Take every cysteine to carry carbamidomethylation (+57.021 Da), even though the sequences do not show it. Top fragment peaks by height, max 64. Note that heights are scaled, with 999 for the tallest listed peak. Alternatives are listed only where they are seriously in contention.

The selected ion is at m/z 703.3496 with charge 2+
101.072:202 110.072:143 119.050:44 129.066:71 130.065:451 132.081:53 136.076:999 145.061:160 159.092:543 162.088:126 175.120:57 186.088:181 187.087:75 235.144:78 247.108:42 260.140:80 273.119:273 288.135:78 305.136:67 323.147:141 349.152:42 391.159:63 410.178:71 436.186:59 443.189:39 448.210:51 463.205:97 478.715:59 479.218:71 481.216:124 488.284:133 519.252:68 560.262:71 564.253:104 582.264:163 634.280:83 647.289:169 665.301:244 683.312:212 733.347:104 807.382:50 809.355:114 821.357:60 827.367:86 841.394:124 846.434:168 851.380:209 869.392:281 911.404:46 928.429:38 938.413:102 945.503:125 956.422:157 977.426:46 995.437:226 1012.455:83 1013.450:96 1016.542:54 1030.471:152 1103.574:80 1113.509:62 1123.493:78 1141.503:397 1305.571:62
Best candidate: SSQSAVLVDASGER (probable, 90%)
Molecular formula: C56H96N18O24
Error: +0.1 ppm
Share of listed intensity explained: 13%
Neutral mass: 1404.685 Da
Order not shown by the fragments: S1-Q3, S11-E13
Peak identities: 175.120 [y1], 448.210 [y4], 519.252 [y5], 634.280 [y6], 733.347 [y7], 846.434 [y8], 945.503 [y9], 1016.542 [y10], 1103.574 [y11], 560.262 [b6], 443.189 [b5-H2O], 101.072 [imm(Q)]

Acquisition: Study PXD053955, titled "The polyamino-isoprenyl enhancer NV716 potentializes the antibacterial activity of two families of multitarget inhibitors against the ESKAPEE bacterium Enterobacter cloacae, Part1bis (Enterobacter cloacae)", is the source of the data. The biological source of the sample is Enterobacter cloacae. Sample conditions: strain: ATCC 23355; material: cell lysate; extract: streptavidin enrichment of click-labelled proteins. Protein digestion was performed with trypsin. The experiment used Q Exactive Plus as its mass spectrometer. Fragment peaks have been charge-reduced to 1+ wherever their charge could be determined.